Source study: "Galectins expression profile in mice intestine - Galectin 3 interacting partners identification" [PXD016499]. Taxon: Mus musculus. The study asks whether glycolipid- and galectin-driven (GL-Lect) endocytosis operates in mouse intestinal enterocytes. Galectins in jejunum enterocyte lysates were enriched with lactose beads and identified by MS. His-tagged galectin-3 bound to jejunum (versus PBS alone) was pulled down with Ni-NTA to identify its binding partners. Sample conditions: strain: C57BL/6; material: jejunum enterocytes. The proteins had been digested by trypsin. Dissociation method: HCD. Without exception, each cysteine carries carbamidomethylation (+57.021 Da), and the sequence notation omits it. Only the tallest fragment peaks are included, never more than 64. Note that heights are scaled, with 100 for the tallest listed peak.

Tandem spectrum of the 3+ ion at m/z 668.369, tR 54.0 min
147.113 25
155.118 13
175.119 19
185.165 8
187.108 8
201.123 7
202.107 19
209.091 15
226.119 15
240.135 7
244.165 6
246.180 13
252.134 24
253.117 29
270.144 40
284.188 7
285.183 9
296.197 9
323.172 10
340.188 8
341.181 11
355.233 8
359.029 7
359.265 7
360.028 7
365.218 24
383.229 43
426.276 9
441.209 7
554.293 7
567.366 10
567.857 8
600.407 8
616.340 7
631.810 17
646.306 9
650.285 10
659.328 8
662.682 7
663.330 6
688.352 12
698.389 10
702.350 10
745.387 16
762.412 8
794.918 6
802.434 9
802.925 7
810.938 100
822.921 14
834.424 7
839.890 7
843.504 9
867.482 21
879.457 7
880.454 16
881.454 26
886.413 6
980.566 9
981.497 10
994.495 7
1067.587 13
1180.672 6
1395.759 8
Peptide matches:
1) (+26)-DKLPQSQLSHQDLQLVK (confidence 0.90)
Matched intensity: 55%
Bond coverage: 11 of 16
Observed mass: 2002.085 Da
Ions assigned:
ion	m/z
y1	147.113
LS internal	201.123
PQ internal	226.119
y4++	244.165
y2	246.180
b2-H2O	252.134
b2-NH3	253.117
b2	270.144
a3	355.233
y3	359.265
b3-H2O	365.218
b3	383.229
PQSQ internal	441.209
PQSQL internal	554.293
y5	600.407
y12++	698.389
b12++	702.350
y13++	762.412
y14-NH3++	802.434
y14++	810.938
b14++	822.921
y15++	867.482
b15++	879.457
y9	1067.587
y10	1180.672
y12	1395.759